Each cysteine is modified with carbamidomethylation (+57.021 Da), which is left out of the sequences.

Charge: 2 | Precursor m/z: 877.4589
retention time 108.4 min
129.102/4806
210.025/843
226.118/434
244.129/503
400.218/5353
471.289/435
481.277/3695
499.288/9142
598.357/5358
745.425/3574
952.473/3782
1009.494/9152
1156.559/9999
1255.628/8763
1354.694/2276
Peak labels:
952.473  y9
1009.494  y10 +G
1156.559  y11 +F
1255.628  y12 +V
1354.694  y13 +V
400.218  b4
499.288  b5 +V
598.357  b6 +V
745.425  b7 +F
481.277  b5-H2O
129.102  a2
244.129  a3
471.289  a5
Sequence: VGDKVVFGPYSGSNTVK
Probability: 90%
Mods: none | Explained intensity: 98% | Bonds covered: 5 of 16 | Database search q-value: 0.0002 | Protein's organism: Pseudomonas putida

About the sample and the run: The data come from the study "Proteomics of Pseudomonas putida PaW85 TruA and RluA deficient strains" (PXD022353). The sample material stems from Pseudomonas putida KT2440. The sample: strain: PaW85 (KT2440 isogenic); material: whole cells; genotype: truA deletion; medium: M9 glucose + casamino acids; time: mid-log phase. Proteolysis: trypsin. The spectra were recorded on LTQ Orbitrap XL.